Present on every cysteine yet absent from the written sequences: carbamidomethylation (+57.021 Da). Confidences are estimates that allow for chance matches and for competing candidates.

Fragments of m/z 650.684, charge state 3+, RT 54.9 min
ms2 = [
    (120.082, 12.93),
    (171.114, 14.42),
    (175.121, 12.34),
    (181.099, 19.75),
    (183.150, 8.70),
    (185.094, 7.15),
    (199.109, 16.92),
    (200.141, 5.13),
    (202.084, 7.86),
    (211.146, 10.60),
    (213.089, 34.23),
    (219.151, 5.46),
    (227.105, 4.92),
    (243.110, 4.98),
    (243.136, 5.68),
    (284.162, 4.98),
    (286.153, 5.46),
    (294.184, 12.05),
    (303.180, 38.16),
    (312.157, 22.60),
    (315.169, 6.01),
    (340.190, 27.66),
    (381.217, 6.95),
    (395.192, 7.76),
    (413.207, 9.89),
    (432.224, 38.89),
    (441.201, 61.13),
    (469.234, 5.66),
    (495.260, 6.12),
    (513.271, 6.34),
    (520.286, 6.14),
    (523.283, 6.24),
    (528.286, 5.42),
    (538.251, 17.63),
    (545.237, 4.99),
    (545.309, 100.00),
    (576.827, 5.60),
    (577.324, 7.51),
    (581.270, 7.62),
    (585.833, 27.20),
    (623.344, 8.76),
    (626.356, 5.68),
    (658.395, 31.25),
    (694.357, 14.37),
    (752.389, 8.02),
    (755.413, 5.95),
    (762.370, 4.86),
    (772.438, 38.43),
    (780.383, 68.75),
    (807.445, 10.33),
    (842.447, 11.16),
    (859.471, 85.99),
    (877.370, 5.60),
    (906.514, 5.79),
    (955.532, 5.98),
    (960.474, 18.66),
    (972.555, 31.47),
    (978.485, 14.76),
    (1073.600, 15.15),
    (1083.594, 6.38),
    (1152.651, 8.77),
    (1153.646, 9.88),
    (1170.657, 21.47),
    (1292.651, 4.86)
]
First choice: PDVEPLEPTLSNIIEQR [very high, 99%]
Molecular formula: C85H140N22O30
Intensity explained: 86%
Precursor neutral mass: 1949.030 Da
Order not fixed by the main ion series: P1-D2, L6-E7
Peak labels: {"internal PT-CO": 171.114, "y1": 175.121, "internal PT-H2O": 181.099, "internal PL-CO": 183.150, "a2": 185.094, "internal PT": 199.109, "internal SN": 202.084, "internal PL": 211.146, "b2": 213.089, "internal EP": 227.105, "internal LE": 243.136, "a3": 284.162, "y2-NH3": 286.153, "y2": 303.180, "b3": 312.157, "internal LSN": 315.169, "internal EPL": 340.190, "a4": 413.207, "y3": 432.224, "b4": 441.201, "internal EPLE": 469.234, "internal PTLSN": 513.271, "y4-NH3": 528.286, "b5": 538.251, "y4": 545.309, "y10-H2O^2+": 576.827, "y10-NH3^2+": 577.324, "y10^2+": 585.833, "internal PTLSNI": 626.356, "y5": 658.395, "a7": 752.389, "b7-H2O": 762.370, "y6": 772.438, "b7": 780.383, "y7-NH3": 842.447, "y7": 859.471, "y8-NH3": 955.532, "b9-H2O": 960.474, "y8": 972.555, "b9": 978.485, "y9": 1073.600, "y10-H2O": 1152.651, "y10-H2O M+1": 1153.646, "y10": 1170.657, "b12": 1292.651}

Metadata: Sample origin: Homo sapiens. Note that fragmentation was by HCD.